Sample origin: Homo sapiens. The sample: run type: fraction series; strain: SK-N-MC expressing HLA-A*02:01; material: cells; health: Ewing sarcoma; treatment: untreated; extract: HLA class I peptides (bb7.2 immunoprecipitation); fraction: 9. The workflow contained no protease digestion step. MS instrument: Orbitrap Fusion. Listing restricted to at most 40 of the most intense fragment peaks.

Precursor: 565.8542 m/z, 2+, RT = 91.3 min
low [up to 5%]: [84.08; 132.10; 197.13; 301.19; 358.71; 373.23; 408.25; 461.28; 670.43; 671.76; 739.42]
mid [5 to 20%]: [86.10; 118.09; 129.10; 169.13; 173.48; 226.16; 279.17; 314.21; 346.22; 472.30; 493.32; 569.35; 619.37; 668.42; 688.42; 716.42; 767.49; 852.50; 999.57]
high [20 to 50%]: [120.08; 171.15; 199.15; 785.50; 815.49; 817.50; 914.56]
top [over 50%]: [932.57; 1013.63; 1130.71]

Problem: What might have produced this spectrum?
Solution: VVFPKVFPVV (0.99)

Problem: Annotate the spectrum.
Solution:
m/z 932.57: y8
m/z 1130.71: prec
m/z 1013.63: b9
m/z 914.56: b8
m/z 120.08: imm. F
m/z 785.50: y7
m/z 171.15: a2
m/z 199.15: b2
m/z 817.50: b7
m/z 472.30: VFPK internal
m/z 668.42: PKVFPV internal
m/z 118.09: y1
m/z 226.16: PK internal
m/z 314.21: y3
m/z 346.22: b3
m/z 569.35: PKVFP internal
m/z 169.13: PV-28 internal
m/z 197.13: PV internal
m/z 373.23: FPK internal
m/z 84.08: imm. K-17
m/z 670.43: b6
m/z 461.28: y4

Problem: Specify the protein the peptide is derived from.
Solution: Neurofibromin (NF1, P21359), residues 2648 to 2657.

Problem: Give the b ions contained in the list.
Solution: b2, b3, b6, b7, b8 and b9.